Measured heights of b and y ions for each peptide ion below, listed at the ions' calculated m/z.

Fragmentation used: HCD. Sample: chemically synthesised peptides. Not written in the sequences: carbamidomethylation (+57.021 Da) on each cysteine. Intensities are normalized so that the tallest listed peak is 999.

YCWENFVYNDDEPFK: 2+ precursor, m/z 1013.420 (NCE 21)
147.113 30 y1
324.101 519 b2
391.234 390 y3
510.181 130 b3
520.277 100 y4
635.304 40 y5
639.223 230 b4
750.330 140 y6
753.266 110 b5
851.873 260 y13(2+)
864.373 380 y7
900.334 270 b6
931.888 100 y14(2+)
999.403 390 b7
1027.437 999 y8
1126.505 639 y9
1162.466 110 b8
1273.573 210 y10
1387.616 230 y11
1516.659 130 y12
1635.606 40 b12
1702.738 130 y13

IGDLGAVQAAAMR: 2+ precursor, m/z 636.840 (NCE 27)
171.113 60 b2
175.119 50 y1
286.140 629 b3
306.159 50 y2
377.197 120 y3
399.224 100 b4
448.234 130 y4
456.245 90 b5
494.274 60 y10(2+)
519.271 240 y5
527.282 140 b6
551.787 20 y11(2+)
580.298 20 y12(2+)
626.351 90 b7
647.329 589 y6
746.398 559 y7
754.409 30 b8
817.435 300 y8
825.446 20 b9
874.456 999 y9
896.484 20 b10
967.521 10 b11
987.540 110 y10
1102.567 70 y11
1159.589 150 y12

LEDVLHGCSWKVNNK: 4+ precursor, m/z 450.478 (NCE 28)
147.113 111 y1
243.134 222 b2
261.156 55 y2
301.685 42 y5(2+)
358.161 69 b3
375.199 111 y3
394.724 28 y6(2+)
410.533 180 y10(3+)
438.240 42 y7(2+)
448.228 236 y11(3+)
457.229 55 b4
474.267 236 y4
481.250 180 y12(3+)
513.586 28 b13(3+)
519.593 999 y13(3+)
546.766 500 y9(2+)
551.600 42 b14(3+)
562.607 916 y14(3+)
602.362 139 y5
615.296 805 y10(2+)
663.319 42 b11(2+)
671.838 375 y11(2+)
712.853 28 b12(2+)
721.372 83 y12(2+)
778.886 42 y13(2+)
788.441 28 y6
875.473 28 y7
1092.526 55 y9

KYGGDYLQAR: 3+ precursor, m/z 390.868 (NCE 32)
136.074 999 immonium Y
175.119 420 y1
246.156 280 y2
261.121 40 b5(2+)
292.166 60 b2
349.187 20 b3
374.215 909 y3
406.208 50 b4
487.299 220 y4
521.235 290 b5
650.362 20 y5
684.299 200 b6

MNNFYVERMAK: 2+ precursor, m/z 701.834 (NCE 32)
147.113 200 y1
218.150 110 y2
246.091 739 b2
349.190 50 y3
360.134 500 b3
448.737 40 y7(2+)
505.292 220 y4
507.202 120 b4
522.271 70 y8(2+)
527.742 40 b8(2+)
579.292 180 y9(2+)
634.334 360 y5
636.314 210 y10(2+)
670.265 20 b5
733.403 619 y6
896.466 999 y7
1043.534 410 y8
1054.477 60 b8
1157.577 380 y9
1185.518 20 b9
1256.555 90 b10
1271.620 110 y10

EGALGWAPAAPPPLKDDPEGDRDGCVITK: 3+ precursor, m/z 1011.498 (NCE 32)
147.113 40 y1
187.071 95 b2
248.160 135 y2
258.108 338 b3
361.245 54 y3
371.193 54 b4
428.214 122 b5
474.750 27 y8(2+)
560.774 27 y10(2+)
614.293 135 b6
673.822 257 y12(2+)
677.365 108 y6
685.330 310 b7
731.336 27 y13(2+)
782.383 13 b8
788.849 13 y14(2+)
792.392 27 y7
853.420 27 b9
924.457 54 b10
948.493 122 y8
957.965 122 y17(2+)
1006.491 310 y18(2+)
1021.510 13 b11
1055.018 999 y19(2+)
1090.536 135 y20(2+)
1120.542 81 y10
1126.055 27 y21(2+)
1174.581 594 y22(2+)
1210.100 175 y23(2+)
1303.139 27 y24(2+)
1331.650 54 y25(2+)
1346.637 500 y12
1461.664 108 y13
1576.691 40 y14
1704.786 13 y15
1914.923 40 y17

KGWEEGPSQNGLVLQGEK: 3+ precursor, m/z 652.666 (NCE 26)
147.113 60 y1
287.663 30 y5(2+)
333.177 180 y3
337.198 50 y6(2+)
372.203 40 b3
392.685 40 b7(2+)
393.740 30 y7(2+)
436.201 80 b8(2+)
461.235 190 y4
479.272 20 y9(2+)
500.230 40 b9(2+)
501.246 90 b4
543.301 30 y10(2+)
557.252 70 b10(2+)
574.320 669 y5
585.762 470 b11(2+)
630.288 160 b5
635.344 120 y12(2+)
642.304 80 b12(2+)
663.854 10 y13(2+)
673.388 999 y6
687.310 300 b6
691.839 40 b13(2+)
784.362 20 b7
786.472 180 y7
843.493 320 y8
871.394 190 b8
905.442 20 b17(2+)
957.536 290 y9
999.453 180 b9
1085.595 20 y10
1113.496 30 b10
1170.517 170 b11
1283.601 60 b12
1382.670 10 b13

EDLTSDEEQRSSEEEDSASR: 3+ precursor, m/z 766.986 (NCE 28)
175.119 20 y1
245.077 210 b2
358.161 70 b3
420.220 80 y4
459.209 70 b4
535.247 90 y5
626.774 90 y11(2+)
664.290 100 y6
690.803 160 y12(2+)
755.324 260 y13(2+)
793.332 100 y7
819.846 220 y14(2+)
877.359 400 y15(2+)
920.875 999 y16(2+)
922.375 30 y8
971.399 749 y17(2+)
1027.941 160 y18(2+)
1085.454 30 y19(2+)

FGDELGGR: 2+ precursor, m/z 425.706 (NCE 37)
175.119 410 y1
205.097 370 b2
232.140 90 y2
289.162 819 y3
320.124 290 b3
402.246 949 y4
449.167 20 b4
531.289 829 y5
646.315 410 y6
703.337 999 y7

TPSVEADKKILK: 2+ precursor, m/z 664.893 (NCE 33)
147.113 350 y1
199.108 410 b2
260.197 330 y2
286.140 220 b3
373.281 100 y3
385.208 120 b4
472.792 40 y8(2+)
478.756 40 b9(2+)
501.376 70 y4
514.251 80 b5
522.327 110 y9(2+)
535.298 100 b10(2+)
565.843 300 y10(2+)
585.288 40 b6
591.840 190 b11(2+)
614.369 999 y11(2+)
629.471 220 y5
700.315 80 b7
744.498 90 y6
815.535 270 y7
828.410 50 b8
944.578 519 y8
956.505 80 b9
1043.646 250 y9
1069.589 90 b10
1130.678 430 y10
1182.673 80 b11